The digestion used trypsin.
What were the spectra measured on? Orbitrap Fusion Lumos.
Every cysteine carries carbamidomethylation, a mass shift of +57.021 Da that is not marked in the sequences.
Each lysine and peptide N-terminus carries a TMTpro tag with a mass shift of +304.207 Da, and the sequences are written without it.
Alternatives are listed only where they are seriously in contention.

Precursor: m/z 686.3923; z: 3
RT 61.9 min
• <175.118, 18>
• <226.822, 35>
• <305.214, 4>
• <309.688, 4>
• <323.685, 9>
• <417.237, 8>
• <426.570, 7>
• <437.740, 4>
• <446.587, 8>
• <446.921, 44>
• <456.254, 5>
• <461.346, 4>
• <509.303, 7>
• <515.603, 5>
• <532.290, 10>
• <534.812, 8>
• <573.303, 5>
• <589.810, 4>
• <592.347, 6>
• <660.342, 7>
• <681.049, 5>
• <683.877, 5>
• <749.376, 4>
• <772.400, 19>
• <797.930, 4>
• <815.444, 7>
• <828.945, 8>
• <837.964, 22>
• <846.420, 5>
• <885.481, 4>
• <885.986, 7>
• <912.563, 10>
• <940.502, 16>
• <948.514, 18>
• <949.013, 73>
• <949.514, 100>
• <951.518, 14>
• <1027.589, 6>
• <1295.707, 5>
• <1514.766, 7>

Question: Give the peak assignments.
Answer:
* 175.118 = y1
* 912.563 = y8
* 1027.589 = y9
* 592.347 = y10²⁺
* 509.303 = b2
* 323.685 = b3²⁺
* 437.740 = b5²⁺
* 573.303 = b7²⁺
* 772.400 = b11²⁺
* 828.945 = b12²⁺
* 885.481 = b13²⁺
* 1295.707 = y11-NH3
* 305.214 = intact tag
* 885.986 = b13²⁺ M+1

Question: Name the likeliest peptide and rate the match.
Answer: GFHVERDQVGNILIR - 0.99

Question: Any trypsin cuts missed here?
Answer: Missed cleavage count: 1; located after R6.

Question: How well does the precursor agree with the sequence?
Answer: From the calculated m/z, 686.3907, an error of +2.3 ppm follows.

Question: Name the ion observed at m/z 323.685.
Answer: m/z 323.685: b3²⁺, the first 3 residues (GFH), charge 2+.